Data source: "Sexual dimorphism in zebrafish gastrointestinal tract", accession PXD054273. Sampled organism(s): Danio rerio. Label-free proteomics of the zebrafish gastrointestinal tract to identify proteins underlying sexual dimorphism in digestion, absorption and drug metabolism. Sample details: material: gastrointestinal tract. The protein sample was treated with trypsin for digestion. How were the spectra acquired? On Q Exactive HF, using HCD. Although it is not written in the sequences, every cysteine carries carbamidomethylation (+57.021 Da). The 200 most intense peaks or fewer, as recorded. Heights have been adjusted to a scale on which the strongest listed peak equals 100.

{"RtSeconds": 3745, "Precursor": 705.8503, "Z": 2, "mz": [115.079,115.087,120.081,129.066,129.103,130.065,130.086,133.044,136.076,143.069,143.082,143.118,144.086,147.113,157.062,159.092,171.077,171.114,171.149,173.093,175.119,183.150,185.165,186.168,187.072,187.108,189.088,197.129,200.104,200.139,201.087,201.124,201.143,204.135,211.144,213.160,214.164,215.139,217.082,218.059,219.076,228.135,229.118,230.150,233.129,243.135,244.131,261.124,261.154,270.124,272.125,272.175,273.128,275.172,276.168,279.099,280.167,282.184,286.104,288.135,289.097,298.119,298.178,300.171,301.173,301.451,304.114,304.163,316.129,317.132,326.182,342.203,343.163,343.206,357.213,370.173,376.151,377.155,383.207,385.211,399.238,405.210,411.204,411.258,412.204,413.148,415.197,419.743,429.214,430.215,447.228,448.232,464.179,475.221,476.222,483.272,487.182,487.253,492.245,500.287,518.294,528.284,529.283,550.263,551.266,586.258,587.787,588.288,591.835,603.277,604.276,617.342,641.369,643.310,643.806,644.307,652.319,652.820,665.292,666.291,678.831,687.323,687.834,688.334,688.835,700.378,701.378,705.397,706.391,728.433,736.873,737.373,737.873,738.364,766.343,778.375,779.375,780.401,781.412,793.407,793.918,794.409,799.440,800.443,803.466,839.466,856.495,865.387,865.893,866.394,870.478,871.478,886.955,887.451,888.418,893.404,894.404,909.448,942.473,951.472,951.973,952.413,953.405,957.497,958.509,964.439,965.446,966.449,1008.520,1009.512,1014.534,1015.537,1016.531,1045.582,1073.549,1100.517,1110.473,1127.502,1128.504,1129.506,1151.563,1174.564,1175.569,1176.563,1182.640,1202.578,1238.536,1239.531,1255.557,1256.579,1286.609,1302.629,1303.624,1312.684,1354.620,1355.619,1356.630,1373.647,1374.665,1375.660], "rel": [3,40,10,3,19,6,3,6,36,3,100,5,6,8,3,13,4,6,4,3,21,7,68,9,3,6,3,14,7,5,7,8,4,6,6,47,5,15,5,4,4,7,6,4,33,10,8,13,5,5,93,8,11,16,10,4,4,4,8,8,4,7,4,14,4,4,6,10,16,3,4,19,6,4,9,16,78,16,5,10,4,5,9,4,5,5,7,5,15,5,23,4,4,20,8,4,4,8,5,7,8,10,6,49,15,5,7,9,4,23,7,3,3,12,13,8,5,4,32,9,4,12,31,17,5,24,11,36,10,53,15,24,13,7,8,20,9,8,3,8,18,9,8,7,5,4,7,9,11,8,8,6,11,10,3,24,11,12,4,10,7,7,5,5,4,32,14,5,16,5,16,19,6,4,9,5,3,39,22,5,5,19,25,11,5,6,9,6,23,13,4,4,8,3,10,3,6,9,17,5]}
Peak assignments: 129.103 y1-H2O | 130.086 y1-NH3 | 136.076 immonium Y | 147.113 y1 | 159.092 immonium W | 187.108 y2-NH3 | 189.088 a2 | 204.135 y2 | 217.082 b2 | 244.131 y3-NH3 | 261.154 y3 | 286.104 b3-H2O | 304.114 b3 | 447.228 y4 | 448.232 y4 M+1 | 617.342 y6 | 780.401 y7 | 909.448 y8 | 1008.520 y9
Top hit: TDSVVEYGLWGGK
Est. probability: 90%
Formula: C64H95N15O21 | Cleavages seen: 10 of 12 | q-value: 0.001 | From protein: Acid phosphatase type 7 (acp7, A5D6U8) | Precursor neutral mass: 1409.686 Da | Order not fixed by the main ion series: T1-D2, G8-L9
Looks chimeric with: LVEWLVAQCGSAVGRPDAGK, charge 3, m/z 705.03; its peaks: 213.160 b2 | 275.172 y3 | 342.203 b3 | 487.253 y5 | 528.284 b4 | 641.369 b5 | 700.378 y7 | 799.440 y8 | 870.478 y9 | 1014.534 y11 | 1174.564 y12 | 1302.629 y13